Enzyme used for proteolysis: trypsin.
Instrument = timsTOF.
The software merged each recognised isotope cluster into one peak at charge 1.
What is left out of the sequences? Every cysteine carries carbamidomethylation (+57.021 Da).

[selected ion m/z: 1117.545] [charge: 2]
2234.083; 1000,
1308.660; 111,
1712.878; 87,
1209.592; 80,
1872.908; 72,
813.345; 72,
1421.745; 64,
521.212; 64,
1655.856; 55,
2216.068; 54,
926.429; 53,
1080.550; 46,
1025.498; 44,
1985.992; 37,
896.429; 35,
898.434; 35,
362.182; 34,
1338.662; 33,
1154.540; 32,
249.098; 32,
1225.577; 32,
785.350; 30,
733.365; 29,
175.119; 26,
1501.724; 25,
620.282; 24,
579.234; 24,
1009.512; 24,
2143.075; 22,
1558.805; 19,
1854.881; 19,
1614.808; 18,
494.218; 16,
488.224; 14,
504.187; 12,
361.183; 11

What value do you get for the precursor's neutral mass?
The neutral mass is 2233.075 Da, from (m/z − 1.00728) × 2.

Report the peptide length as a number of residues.
It contains 19 residues.

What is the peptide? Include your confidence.
[-17.0265]-QHLCGPHLVEALYLVCGER
Estimated confidence: 99%
Competing matches: none

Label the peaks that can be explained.
175.119 is y1 | 249.098 is b2 | 361.183 is y3 | 362.182 is b3 | 504.187 is y4-NH3 | 521.212 is y4 | 579.234 is b5 | 620.282 is y5 | 733.365 is y6 | 785.350 is a7 | 813.345 is b7 | 896.429 is y7 | 898.434 is a8 | 926.429 is b8 | 1009.512 is y8 | 1025.498 is b9 | 1080.550 is y9 | 1154.540 is b10 | 1209.592 is y10 | 1225.577 is b11 | 1308.660 is y11 | 1338.662 is b12 | 1421.745 is y12 | 1501.724 is b13 | 1558.805 is y13 | 1614.808 is b14 | 1655.856 is y14 | 1712.878 is y15 | 1872.908 is y16 | 1985.992 is y17 | 2234.083 is precursor

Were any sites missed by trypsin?
No missed sites.

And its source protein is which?
Insulin-1 (Ins1, P01325), residues 28 to 46.

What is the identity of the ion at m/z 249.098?
Identity of m/z 249.098: b2 - the first 2 residues (QH), charge 1+.

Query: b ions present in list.
b2, b3, b5, b7, b8, b9, b10, b11, b12, b13 and b14.